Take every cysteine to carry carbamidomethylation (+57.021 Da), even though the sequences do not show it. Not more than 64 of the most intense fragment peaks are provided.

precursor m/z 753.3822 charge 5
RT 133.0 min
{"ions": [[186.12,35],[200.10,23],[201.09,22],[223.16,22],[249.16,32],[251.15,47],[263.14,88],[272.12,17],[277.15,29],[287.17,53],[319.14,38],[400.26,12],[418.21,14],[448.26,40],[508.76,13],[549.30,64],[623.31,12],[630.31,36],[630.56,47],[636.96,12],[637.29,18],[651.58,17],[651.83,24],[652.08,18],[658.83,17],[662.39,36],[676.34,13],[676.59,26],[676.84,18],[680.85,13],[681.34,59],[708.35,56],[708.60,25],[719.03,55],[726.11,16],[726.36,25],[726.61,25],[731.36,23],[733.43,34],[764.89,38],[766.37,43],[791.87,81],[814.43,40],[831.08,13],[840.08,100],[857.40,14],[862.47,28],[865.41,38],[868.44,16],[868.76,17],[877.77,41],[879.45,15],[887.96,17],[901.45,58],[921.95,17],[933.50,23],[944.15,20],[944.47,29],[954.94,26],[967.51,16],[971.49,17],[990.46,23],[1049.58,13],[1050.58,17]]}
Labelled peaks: 263.14 -> y2; 448.26 -> y4; 549.30 -> y5; 662.39 -> y6; 733.43 -> y7; 862.47 -> y8; 933.50 -> y9; 251.15 -> b2; 766.37 -> b7; 879.45 -> b8; 508.76 -> b9++; 708.35 -> b14++; 764.89 -> b15++; 814.43 -> b16++; 887.96 -> b17++; 840.08 -> b23+++; 877.77 -> b24+++; 901.45 -> b25+++; 223.16 -> a2; 186.12 -> internal-GK; 200.10 -> internal-AQ; 201.09 -> internal-AE; 272.12 -> internal-AEA; 287.17 -> internal-TGK; 400.26 -> internal-ITGK
Peptide: HLGETIDIHGGGLDLVFPHHENEIAQAEAITGKPF (0.99)
Mods: none
Elemental formula: C169H256N46O52
Precursor error: -1.5 ppm
Share of listed intensity explained: 50%
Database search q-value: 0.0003
Source protein: Cysteine--tRNA ligase (cysS, O67163)
Taxon: Aquifex aeolicus
Neutral mass: 3761.875 Da
Order not shown by the fragments: H1-L2, G3-D7, G10-D14, P18-E23, G32-K33, P34-F35

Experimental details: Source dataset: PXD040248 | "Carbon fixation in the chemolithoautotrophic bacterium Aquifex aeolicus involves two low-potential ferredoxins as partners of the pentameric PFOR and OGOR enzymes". The sample under study is from Aquifex aeolicus. Recorded for this sample: strain: VF5; material: cells; medium: SME mineral medium with thiosulfate under H2/CO2; time: late exponential phase; extract: total protein extract (5% SDS), S-Trap digestion. The sample was digested using trypsin. Data were collected with HCD fragmentation on Q Exactive.